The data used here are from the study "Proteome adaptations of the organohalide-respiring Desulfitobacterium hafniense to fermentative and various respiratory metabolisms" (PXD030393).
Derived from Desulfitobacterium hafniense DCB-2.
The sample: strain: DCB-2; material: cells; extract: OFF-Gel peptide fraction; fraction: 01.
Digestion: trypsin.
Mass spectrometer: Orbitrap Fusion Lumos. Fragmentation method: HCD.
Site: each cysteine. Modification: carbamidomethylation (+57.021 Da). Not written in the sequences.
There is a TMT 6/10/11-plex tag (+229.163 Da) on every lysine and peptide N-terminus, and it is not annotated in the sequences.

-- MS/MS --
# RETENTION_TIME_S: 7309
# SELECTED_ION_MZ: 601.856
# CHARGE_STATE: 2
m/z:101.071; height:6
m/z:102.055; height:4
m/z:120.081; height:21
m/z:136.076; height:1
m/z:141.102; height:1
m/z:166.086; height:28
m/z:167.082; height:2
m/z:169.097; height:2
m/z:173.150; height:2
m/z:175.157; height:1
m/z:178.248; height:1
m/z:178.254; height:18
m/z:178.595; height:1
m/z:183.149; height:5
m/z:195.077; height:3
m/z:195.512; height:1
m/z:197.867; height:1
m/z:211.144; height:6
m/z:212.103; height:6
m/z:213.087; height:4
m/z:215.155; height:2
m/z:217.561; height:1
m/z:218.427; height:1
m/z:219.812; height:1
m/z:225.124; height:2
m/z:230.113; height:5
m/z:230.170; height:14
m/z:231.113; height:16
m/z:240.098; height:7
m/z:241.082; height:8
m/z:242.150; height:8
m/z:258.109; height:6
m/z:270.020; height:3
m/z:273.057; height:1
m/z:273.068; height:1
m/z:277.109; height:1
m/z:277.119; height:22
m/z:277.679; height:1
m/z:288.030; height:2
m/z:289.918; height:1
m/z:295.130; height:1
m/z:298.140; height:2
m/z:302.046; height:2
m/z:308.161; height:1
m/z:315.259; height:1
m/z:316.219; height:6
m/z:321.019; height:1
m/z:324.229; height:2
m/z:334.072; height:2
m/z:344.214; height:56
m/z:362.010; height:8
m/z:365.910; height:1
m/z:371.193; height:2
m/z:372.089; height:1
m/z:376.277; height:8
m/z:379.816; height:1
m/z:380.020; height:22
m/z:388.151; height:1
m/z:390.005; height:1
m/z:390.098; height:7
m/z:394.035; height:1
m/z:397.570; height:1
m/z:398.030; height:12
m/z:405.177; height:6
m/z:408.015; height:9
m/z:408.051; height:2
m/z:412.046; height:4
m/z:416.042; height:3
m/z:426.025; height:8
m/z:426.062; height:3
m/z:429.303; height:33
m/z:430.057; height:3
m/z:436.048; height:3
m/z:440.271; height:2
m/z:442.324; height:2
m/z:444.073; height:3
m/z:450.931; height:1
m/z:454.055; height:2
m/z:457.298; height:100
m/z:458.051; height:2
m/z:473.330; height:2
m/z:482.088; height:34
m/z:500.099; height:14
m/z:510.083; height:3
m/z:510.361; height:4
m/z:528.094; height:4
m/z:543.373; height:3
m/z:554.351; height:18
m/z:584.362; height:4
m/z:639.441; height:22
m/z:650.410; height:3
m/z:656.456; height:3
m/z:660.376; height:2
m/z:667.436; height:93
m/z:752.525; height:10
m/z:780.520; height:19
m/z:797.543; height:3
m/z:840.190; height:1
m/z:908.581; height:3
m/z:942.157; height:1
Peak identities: y1+ (166.086), y2+ (295.130), b1+ (344.214), b2+ (457.298), b3+ (554.351), b4+ (667.436), b5+ (780.520), b6+ (908.581), y2-H2O+ (277.119), y3-H2O+ (405.177), b2-NH3+ (440.271), b4-NH3+ (650.410), a1+ (316.219), a2+ (429.303), a4+ (639.441), a5+ (752.525), internal IP-CO (183.149), internal IP (211.144), internal QE-CO (230.113), internal QE-H2O (240.098), internal LQ (242.150), internal QE (258.109), internal IPL (324.229), internal LQE (371.193), immonium Q (101.071), immonium E (102.055), immonium F (120.081), intact tag (230.170)
Proposed peptide: NIPLLQEF
ID confidence: 0.99
Lower-ranked matches: none
Modifications: only the fixed ones | Share of listed intensity explained: 64% | From protein: ABC transporter related (Dhaf_3888, B8FSB6) | Position in protein: 235-242 | Species: Desulfitobacterium hafniense | Order not shown by the fragments: none